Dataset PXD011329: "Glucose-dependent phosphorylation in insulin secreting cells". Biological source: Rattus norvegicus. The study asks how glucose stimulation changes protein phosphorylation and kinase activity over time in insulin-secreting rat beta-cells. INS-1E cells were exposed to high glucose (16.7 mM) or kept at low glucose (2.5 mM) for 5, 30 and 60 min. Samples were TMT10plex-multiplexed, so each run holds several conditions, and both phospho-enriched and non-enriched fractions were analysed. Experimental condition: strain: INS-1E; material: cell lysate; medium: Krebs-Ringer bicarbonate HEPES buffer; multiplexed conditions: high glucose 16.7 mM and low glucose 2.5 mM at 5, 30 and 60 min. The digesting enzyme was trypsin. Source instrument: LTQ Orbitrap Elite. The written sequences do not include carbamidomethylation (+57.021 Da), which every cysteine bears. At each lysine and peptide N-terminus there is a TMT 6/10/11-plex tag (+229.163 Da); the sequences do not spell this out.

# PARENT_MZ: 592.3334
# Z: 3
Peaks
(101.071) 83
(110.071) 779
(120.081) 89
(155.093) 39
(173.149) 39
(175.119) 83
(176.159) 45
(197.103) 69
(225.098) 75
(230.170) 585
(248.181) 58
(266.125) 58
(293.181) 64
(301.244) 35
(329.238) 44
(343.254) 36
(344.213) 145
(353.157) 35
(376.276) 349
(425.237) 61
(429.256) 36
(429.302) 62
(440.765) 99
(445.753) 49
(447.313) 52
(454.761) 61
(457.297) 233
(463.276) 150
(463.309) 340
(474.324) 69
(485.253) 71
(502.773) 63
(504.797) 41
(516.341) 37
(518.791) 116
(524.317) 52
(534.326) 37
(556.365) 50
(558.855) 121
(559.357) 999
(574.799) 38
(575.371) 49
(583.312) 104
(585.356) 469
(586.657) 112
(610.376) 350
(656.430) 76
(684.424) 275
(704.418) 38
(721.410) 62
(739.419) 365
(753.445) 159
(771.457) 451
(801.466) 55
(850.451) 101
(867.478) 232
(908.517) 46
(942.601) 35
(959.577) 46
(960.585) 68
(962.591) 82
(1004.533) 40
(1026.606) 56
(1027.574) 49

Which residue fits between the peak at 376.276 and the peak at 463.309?
A residue mass of 87.032, that of serine (S), matches the observed gap of 87.033.

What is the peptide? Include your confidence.
NIQVSHQEFSK (0.99)

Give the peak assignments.
376.276 y1 +K | 463.309 y2 +S | 610.376 y3 +F | 739.419 y4 +E | 867.478 y5 +Q | 1004.533 y6 +H | 502.773 y6²⁺ | 344.213 b1 +N | 457.297 b2 +I | 585.356 b3 +Q | 684.424 b4 +V | 771.457 b5 +S | 908.517 b6 +H | 454.761 b6²⁺ | 518.791 b7²⁺ +Q | 583.312 b8²⁺ +E | 721.410 y4-H2O | 850.451 y5-NH3 | 425.237 y5-H2O²⁺ | 753.445 b5-H2O | 445.753 b6-H2O²⁺ | 574.799 b8-NH3²⁺ | 429.302 a2 | 656.430 a4 | 586.657 prec-NH3³⁺ | 197.103 internal-SH-CO | 225.098 internal-SH | 266.125 internal-HQ | 353.157 internal-SHQ | 101.071 Imm-Q | 110.071 Imm-H | 120.081 Imm-F | 230.170 whole tag

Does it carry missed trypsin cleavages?
No missed cleavages.

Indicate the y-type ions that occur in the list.
y1, y2, y3, y4, y5 and y6.

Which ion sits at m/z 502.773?
The annotation at m/z 502.773 is y6²⁺, which stands for the last 6 residues (HQEFSK), charge 2+.

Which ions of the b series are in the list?
b1, b2, b3, b4, b5, b6, b7 and b8.